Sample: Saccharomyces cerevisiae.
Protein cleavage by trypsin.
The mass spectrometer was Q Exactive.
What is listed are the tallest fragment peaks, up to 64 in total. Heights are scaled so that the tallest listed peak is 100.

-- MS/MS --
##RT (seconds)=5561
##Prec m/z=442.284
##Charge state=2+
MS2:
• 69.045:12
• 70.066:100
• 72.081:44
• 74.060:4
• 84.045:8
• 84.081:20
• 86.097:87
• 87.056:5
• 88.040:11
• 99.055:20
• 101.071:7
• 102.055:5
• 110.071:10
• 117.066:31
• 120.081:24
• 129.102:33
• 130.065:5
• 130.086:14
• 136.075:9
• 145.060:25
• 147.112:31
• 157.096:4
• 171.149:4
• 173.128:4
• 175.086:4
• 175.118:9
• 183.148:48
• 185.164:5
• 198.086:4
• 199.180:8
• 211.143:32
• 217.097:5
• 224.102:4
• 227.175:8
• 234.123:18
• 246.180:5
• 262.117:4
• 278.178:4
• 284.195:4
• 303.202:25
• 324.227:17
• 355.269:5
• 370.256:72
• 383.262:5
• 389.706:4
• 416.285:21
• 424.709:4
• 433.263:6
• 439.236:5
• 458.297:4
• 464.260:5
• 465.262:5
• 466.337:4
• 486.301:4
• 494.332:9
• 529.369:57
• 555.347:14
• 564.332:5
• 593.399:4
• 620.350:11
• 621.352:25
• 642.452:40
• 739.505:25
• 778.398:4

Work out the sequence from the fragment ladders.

The neutral mass is 882.553 Da for the 2+ precursor at m/z 442.284.

From a start of water plus a proton (19.018), the y ions read from the C-terminal end:
y1 147.112: +128.094 = K
y2 246.180: +99.068 = V
y3 303.202: +57.022 = G
y4 416.285: +113.083 = L/I
y5 529.369: +113.084 = L/I
y6 642.452: +113.083 = L/I
y7 739.505: +97.053 = P
Spacing between the final y ion and MH+: 144.06 = a mass that would fit G + S

The steps fix <144.06>PLLLGVK, where a mass stands for residues that they leave open. L stands for leucine or isoleucine, which have the same mass.

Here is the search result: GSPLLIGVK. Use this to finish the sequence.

Gap 144.06 -> GS (144.053)
Total: 882.554 Da calculated, 882.553 Da from the precursor.

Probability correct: 99%
What each peak is:
- 70.066: imm P
- 72.081: imm V
- 84.081: imm K-NH3
- 86.097: imm L/I
- 117.066: a2
- 129.102: y1-H2O
- 130.086: y1-NH3
- 145.060: b2
- 147.112: y1
- 157.096: internal GV
- 183.148: internal PL-CO
- 199.180: internal LL-CO
- 211.143: internal PL
- 224.102: b3-H2O
- 227.175: internal LL
- 246.180: y2
- 284.195: internal LIG
- 303.202: y3
- 324.227: internal PLL
- 370.256: y7^2
- 383.262: internal LIGV
- 416.285: y4
- 494.332: internal PLLIG
- 529.369: y5
- 593.399: internal PLLIGV
- 642.452: y6
- 739.505: y7